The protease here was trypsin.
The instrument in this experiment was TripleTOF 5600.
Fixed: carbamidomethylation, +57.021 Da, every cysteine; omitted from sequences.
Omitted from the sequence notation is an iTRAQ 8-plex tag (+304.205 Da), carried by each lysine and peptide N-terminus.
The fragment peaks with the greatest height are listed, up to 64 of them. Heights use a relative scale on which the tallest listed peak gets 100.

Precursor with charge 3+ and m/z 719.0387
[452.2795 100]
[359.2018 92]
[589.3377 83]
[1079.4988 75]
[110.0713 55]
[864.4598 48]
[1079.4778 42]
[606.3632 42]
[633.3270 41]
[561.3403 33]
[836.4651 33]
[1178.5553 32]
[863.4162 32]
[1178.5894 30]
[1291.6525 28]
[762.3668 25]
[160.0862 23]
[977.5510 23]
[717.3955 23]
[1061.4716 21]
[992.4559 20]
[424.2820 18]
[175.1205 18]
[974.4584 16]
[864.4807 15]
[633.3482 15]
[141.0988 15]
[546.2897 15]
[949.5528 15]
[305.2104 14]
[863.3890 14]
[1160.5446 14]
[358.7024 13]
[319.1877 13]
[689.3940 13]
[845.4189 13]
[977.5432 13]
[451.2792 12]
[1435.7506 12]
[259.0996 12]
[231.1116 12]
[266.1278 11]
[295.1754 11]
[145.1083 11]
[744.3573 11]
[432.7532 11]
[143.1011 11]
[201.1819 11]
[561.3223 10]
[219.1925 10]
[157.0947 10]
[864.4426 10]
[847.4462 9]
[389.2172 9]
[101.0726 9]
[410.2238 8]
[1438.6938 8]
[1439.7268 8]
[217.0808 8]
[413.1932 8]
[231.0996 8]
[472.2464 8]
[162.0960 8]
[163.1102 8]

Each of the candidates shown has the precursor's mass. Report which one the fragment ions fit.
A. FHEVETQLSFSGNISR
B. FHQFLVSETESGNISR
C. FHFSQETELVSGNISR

B

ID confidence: firm
Peaks accounted for: y1 175.1205; y5 546.2897; y6 633.3270; y7 762.3668; y8 863.4162; y9 992.4559; y10 1079.4988; y11 1178.5553; y12 1291.6525; y13 1438.6938; b1 452.2795; b2 589.3377; b2(2+) 295.1754; b3 717.3955; b3(2+) 359.2018; b4 864.4598; b5 977.5510; y4-NH3 472.2464; y7-H2O 744.3573; y8-H2O 845.4189; y9-H2O 974.4584; y10-H2O 1061.4716; y11-H2O 1160.5446; b4-NH3 847.4462; a1 424.2820; a2 561.3403; a3 689.3940; a4 836.4651; a5 949.5528; int. SE 217.0808; int. QFL 389.2172; int. HQF 413.1932; immonium H 110.0713; tag ion 305.2104